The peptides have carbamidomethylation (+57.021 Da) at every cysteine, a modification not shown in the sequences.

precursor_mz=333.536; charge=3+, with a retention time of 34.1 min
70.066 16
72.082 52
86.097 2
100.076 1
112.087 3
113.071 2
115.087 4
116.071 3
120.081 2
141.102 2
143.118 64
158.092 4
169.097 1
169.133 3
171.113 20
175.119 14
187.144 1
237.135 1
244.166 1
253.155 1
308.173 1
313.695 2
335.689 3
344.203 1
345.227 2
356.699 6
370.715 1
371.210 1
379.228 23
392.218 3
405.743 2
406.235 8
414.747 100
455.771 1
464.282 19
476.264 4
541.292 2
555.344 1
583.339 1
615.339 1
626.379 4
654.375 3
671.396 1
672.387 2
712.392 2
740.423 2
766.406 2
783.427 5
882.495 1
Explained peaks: 70.07: P immonium | 72.08: V immonium | 86.10: L/I immonium | 112.09: R-NH3 immonium | 141.10: internal-AP-CO | 143.12: a2+ | 158.09: y1-NH3+ | 169.10: internal-AP | 171.11: b2+ | 175.12: y1+ | 253.16: y6+++ | 345.23: y3+ | 370.72: y6-NH3++ | 379.23: y6++ | 406.24: y7-NH3++ | 414.75: y7++ | 455.77: y8-NH3++ | 464.28: y8++ | 476.26: y4+ | 583.34: internal-PR[Dimethyl]MGL | 626.38: a6+ | 654.38: b6+ | 740.42: y6-NH3+
Top hit: AVAPR[Dimethyl]MGLR
Match confidence: 0.80
Precursor neutral mass: 997.586 Da

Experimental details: The sample was taken from Homo sapiens. Digestion: trypsin. The technique used to fragment the peptides was HCD.